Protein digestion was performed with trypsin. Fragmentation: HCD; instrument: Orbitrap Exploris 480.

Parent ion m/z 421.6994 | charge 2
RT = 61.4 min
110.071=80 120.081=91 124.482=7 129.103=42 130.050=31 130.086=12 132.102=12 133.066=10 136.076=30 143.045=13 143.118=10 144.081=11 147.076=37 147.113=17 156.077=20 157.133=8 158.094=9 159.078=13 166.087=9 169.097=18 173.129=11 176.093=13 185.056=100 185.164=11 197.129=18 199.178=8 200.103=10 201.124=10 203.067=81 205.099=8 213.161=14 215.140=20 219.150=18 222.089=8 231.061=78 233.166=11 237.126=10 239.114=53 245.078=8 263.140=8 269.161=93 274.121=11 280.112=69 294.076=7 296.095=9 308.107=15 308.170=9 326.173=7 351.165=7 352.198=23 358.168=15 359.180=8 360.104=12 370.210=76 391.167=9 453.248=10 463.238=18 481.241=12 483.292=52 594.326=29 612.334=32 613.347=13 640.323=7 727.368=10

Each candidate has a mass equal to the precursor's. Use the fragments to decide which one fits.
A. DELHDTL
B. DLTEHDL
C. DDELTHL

Choose C, DDELTHL.

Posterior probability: 99%
Marked peaks: 132.102: y1, 269.161: y2, 370.210: y3, 483.292: y4, 612.334: y5, 727.368: y6, 231.061: b2, 360.104: b3, 352.198: y3-H2O, 594.326: y5-H2O, 203.067: a2, 481.241: int ELTH, 110.071: imm H